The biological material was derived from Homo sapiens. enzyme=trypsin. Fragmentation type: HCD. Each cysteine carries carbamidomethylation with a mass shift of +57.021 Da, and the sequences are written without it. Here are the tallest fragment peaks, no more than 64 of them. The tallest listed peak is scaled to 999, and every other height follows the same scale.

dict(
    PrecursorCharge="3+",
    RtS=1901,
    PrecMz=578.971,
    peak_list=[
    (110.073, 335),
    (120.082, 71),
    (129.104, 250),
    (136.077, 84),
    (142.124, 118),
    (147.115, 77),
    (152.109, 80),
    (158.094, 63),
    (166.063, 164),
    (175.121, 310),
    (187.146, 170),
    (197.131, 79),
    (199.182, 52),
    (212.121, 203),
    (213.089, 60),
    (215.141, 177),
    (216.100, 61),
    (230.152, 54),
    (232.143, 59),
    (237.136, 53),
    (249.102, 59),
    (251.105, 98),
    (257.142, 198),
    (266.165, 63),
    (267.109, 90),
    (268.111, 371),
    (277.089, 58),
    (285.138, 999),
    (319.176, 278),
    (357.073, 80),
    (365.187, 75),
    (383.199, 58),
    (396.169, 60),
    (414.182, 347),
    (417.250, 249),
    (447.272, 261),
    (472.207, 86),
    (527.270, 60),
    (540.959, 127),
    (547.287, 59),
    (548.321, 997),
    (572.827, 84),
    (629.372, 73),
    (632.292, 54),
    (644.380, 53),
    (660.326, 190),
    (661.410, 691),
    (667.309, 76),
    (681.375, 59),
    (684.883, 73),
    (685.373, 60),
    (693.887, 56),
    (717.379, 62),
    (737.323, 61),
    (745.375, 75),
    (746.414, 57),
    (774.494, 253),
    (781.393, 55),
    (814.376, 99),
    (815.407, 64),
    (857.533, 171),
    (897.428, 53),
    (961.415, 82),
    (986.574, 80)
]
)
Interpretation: FHELGTEM[+15.9949]IITKSGR
Posterior probability: 0.99
Modified residues: oxidation on M8
Molecular formula: C75H123N21O24S
Monoisotopic mass: 1733.8771 Da
Intensity explained: 63%
Backbone bonds with an ion: 11 of 14
Neutral mass: 1733.891 Da
Order not shown by the fragments: F1-H2, G5-E7
Matched peaks: {"y1 +R": 175.121, "y2 +G": 232.143, "y3 +S": 319.176, "y4 +K": 447.272, "y5 +T": 548.321, "y6 +I": 661.410, "y7 +I": 774.494, "b2 +FH": 285.138, "b3 +E": 414.182, "b4 +L": 527.270, "b7 +GTE": 814.376, "b8 +M[+15.9949]": 961.415, "y1-NH3": 158.094, "y6-NH3": 644.380, "y8-CH4SO": 857.533, "y9-CH4SO": 986.574, "y13-NH3 2+": 717.379, "b3-H2O": 396.169, "b8-H2O 2+": 472.207, "a2": 257.142, "int. IT-CO": 187.146, "int. IT-H2O": 197.131, "int. IT": 215.141, "int. TK": 230.152, "int. EM[+15.9949]": 277.089, "Imm-H": 110.073, "Imm-F": 120.082}